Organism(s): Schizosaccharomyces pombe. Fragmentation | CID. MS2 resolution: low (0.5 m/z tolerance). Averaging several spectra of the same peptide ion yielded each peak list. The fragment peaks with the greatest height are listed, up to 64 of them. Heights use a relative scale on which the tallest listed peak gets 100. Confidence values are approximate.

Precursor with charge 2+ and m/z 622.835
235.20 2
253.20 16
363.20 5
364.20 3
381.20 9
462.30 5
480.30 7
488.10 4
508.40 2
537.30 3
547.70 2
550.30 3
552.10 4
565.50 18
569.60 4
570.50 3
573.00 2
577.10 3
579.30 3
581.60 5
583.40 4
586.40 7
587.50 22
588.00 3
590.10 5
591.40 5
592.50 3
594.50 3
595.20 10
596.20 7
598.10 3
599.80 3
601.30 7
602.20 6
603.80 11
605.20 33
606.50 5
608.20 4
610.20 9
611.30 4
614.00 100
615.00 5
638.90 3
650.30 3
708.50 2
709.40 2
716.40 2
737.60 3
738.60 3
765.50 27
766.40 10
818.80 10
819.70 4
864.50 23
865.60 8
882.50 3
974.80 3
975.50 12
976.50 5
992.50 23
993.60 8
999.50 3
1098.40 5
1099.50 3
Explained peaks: 235.20 (b2-H2O); 253.20 (b2); 363.20 (b3-H2O); 381.20 (b3); 462.30 (b4-H2O); 480.30 (b4); 508.40 (y4); 537.30 (b5); 565.50 (y10++); 595.20 (y5); 614.00 (prec-H2O++); 650.30 (b6); 708.50 (y6); 765.50 (y7); 766.40 (y7 M+1); 864.50 (y8); 865.60 (y8 M+1); 882.50 (b8-H2O); 975.50 (y9-NH3); 976.50 (y9-NH3 M+1); 992.50 (y9); 993.60 (y9 M+1); 999.50 (b9)
ID: DHQVGLSYVVK [0.99]
Mods: none
Theoretical neutral mass: 1243.6561 Da
Intensity explained: 58%
Backbone bonds with an ion: 8 of 10
From protein: Nucleoporin nup44 (nup44, O42963)
Organism: Schizosaccharomyces pombe
Stretches of unproven order: Y8-V9, V10-K11